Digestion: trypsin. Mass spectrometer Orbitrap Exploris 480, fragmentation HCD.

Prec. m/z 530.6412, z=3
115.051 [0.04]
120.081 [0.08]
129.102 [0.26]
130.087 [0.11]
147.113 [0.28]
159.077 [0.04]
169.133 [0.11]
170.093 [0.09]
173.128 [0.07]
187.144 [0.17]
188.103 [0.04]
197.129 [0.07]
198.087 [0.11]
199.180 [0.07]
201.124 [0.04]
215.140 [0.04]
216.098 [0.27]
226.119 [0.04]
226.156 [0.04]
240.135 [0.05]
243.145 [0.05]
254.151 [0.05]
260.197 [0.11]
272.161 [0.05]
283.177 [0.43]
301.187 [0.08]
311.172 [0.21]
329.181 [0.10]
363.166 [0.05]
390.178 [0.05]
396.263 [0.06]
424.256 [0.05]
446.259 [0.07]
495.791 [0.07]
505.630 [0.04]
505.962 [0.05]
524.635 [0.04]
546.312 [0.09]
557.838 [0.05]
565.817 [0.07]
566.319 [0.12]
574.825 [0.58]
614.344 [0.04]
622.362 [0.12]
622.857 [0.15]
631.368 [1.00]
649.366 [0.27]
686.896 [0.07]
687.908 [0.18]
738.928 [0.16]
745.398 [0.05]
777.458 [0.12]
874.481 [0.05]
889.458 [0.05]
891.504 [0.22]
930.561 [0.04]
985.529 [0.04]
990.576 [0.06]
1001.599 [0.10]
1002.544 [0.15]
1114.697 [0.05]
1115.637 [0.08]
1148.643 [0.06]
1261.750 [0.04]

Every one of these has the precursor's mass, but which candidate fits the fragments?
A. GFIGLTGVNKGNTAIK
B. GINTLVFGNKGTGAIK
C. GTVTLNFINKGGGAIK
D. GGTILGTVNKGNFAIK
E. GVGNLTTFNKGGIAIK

Which one? D, GGTILGTVNKGNFAIK.

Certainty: 99%
Assignments:
b2 115.051
imm. F 120.081
y1-H2O 129.102
y1-NH3 130.087
y1 147.113
GT internal 159.077
TV-CO internal 173.128
TI-CO internal 187.144
a3 188.103
TI-H2O internal 197.129
b3-H2O 198.087
TV internal 201.124
TI internal 215.140
b3 216.098
NK internal 243.145
GTI-H2O internal 254.151
y2 260.197
GTI internal 272.161
a4 301.187
b4-H2O 311.172
b4 329.181
GNFA internal 390.178
b5-H2O 424.256
y8++ 446.259
y9++ 495.791
precursor-H2O+++ 524.635
y10++ 546.312
y11-H2O++ 565.817
y11++ 574.825
y12-H2O++ 622.362
y12-NH3++ 622.857
y12++ 631.368
y6 649.366
y13++ 687.908
y7 777.458
y8-NH3 874.481
y8 891.504
y9 990.576
y11 1148.643